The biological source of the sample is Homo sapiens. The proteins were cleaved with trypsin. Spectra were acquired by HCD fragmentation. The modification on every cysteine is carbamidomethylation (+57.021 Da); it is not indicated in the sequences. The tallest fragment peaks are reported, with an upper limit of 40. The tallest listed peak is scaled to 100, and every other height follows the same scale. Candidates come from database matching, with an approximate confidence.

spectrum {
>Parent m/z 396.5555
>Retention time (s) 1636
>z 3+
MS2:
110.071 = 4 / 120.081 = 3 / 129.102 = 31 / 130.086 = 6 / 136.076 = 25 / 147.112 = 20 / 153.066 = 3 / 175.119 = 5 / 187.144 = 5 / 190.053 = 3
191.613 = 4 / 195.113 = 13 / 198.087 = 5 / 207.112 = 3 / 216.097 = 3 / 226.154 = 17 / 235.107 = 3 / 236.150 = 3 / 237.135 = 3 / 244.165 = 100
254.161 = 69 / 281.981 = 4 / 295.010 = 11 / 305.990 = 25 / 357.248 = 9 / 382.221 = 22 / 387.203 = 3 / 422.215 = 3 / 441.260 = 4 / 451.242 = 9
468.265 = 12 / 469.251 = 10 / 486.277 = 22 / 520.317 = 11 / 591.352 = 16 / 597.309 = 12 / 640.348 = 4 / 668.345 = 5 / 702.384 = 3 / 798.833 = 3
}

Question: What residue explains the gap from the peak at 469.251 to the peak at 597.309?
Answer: Observed difference: 128.058. Matching residue: glutamine (Q). Residue mass: 128.059.

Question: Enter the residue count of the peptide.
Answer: A total of 10 residues.

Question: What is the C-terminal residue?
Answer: Lysine, K.

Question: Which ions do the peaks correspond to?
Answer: {"147.112": "y1", "244.165": "y2", "357.248": "y3", "520.317": "y4", "591.352": "y5", "254.161": "b2", "382.221": "b3", "191.613": "b3^2", "469.251": "b4", "597.309": "b5", "668.345": "b6", "129.102": "y1-H2O", "130.086": "y1-NH3", "226.154": "y2-H2O", "702.384": "y6-NH3", "236.150": "b2-H2O", "237.135": "b2-NH3", "451.242": "b4-H2O", "441.260": "a4", "640.348": "a6", "198.087": "int. QS-H2O", "207.112": "int. AY-CO", "216.097": "int. QS", "235.107": "int. AY", "136.076": "imm. Y"}

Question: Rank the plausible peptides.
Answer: RPQSQAYIPK
Match confidence: secure

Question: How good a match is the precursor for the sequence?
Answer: Calculation gives m/z 396.5559, hence an error of -1.0 ppm.

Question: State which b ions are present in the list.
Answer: b2, b3, b4, b5 and b6.

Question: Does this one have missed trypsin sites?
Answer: There are none.